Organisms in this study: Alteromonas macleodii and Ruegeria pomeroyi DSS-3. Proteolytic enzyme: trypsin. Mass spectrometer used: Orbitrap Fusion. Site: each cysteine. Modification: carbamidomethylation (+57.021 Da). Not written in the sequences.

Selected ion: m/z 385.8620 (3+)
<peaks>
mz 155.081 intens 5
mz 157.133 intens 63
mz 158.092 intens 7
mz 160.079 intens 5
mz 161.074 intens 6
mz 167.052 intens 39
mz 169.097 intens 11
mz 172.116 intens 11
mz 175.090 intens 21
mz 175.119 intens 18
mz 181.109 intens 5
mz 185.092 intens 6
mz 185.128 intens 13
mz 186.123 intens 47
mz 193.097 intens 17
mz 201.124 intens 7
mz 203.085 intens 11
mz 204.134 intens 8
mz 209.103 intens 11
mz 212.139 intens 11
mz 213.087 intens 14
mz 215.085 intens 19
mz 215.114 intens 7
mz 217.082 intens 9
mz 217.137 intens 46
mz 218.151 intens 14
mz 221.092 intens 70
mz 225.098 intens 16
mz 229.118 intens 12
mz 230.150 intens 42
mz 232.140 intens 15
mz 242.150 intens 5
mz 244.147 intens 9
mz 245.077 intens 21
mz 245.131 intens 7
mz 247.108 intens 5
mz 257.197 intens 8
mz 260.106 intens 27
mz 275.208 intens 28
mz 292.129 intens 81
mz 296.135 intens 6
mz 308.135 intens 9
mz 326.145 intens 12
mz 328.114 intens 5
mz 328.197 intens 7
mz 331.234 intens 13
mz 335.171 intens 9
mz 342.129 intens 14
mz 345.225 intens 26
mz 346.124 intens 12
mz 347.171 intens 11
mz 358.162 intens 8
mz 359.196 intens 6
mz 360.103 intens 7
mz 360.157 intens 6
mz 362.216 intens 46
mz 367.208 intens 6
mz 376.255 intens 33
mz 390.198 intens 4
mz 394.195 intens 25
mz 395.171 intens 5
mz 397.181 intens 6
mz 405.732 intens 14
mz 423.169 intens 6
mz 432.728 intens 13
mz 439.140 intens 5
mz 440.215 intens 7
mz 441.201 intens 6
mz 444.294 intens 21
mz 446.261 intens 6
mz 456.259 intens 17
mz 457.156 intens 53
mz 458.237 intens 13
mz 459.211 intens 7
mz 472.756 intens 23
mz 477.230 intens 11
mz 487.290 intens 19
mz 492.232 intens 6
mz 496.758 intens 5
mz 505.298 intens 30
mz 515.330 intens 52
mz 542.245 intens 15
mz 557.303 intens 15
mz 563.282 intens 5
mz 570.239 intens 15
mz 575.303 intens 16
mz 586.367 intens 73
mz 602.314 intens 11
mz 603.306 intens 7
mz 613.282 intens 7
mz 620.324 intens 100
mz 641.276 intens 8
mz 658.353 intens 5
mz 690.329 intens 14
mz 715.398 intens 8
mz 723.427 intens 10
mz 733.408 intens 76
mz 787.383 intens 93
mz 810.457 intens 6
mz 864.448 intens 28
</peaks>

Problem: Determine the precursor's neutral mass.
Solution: Taking the proton mass 1.00728 off the m/z and then multiplying by 3 gives 1154.564 Da.

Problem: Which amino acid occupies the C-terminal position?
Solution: Lysine, i.e. K.

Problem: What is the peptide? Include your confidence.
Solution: YGAMIDETKK, very high

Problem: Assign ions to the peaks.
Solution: {"y2": 275.208, "y3": 376.255, "y4": 505.298, "y5": 620.324, "y6": 733.408, "y6^2": 367.208, "y7": 864.448, "y7^2": 432.728, "y9^2": 496.758, "b2": 221.092, "b3": 292.129, "b4": 423.169, "y2-18": 257.197, "y4-18": 487.290, "y4-18^2": 244.147, "y5-18": 602.314, "y6-18": 715.398, "a2": 193.097, "a4": 395.171, "int. GAM": 260.106, "int. DET-18": 328.114, "int. DET": 346.124, "int. IDE": 358.162, "int. MID": 360.157, "int. IDET": 459.211}
Looks chimeric with: ALGKPDEDIAK, 3+, precursor 386.21. Ions: b2 185.128, y2 218.151, b3 242.150, y3 331.234, y4 446.261, y5 575.303, y6 690.329, y7 787.383